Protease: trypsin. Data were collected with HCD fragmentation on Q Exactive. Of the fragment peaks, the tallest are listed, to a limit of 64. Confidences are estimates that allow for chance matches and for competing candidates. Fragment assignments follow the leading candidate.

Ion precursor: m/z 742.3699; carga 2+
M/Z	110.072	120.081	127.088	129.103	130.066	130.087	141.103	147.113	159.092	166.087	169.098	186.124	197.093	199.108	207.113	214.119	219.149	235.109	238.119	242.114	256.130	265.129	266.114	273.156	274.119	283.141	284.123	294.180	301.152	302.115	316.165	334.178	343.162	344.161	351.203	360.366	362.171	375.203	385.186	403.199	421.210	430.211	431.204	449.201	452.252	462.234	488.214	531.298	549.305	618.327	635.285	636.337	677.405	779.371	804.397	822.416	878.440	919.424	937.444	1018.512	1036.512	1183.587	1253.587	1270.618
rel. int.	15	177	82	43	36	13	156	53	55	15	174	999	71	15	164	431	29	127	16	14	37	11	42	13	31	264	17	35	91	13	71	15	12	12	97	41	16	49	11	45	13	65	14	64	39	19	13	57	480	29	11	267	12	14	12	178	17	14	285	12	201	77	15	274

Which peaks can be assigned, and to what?
186.124 (a_2) | 549.305 (y_5) | 214.119 (b_2) | 937.444 (y_8) | 1270.618 (y_11) | 636.337 (y_6) | 283.141 (b_3-18) | 1036.512 (y_9) | 822.416 (y_7) | 120.081 (imm F) | 207.113 (int. SF-28) | 235.109 (int. SF) | 351.203 (y_3) | 301.152 (b_3) | 1183.587 (y_10) | 197.093 (b_2-17) | 430.211 (b_4-18) | 449.201 (int. SFVD) | 531.298 (y_5-18) | 159.092 (imm W) | 147.113 (y_1) | 403.199 (y_7-17(2+)) | 129.103 (y_1-18) | 452.252 (y_4) | 256.130 (int. PTG) | 294.180 (y_2) | 274.119 (int. WS) | 618.327 (y_6-18) | 284.123 (b_3-17) | 238.119 (int. PTG-18) | 362.171 (int. FVD) | 334.178 (y_3-17) | 1253.587 (y_11-17) | 199.108 (int. PT) | 130.087 (y_1-17) | 302.115 (int. DW) | 273.156 (a_3) | 488.214 (int. VDWS) | 343.162 (int. SPTG)

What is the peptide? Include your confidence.
NVSFVDWSPTGFK
Confidence: 99%

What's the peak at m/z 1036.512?
At m/z 1036.512 the ion is y_9, which denotes the last 9 residues (VDWSPTGFK), charge 1+.

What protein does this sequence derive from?
Tubulin alpha chain (tubA, P32255), residues 349 to 361.

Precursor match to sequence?
The m/z calculates to 742.3644, so the error is +7.4 ppm.

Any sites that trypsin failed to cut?
None present.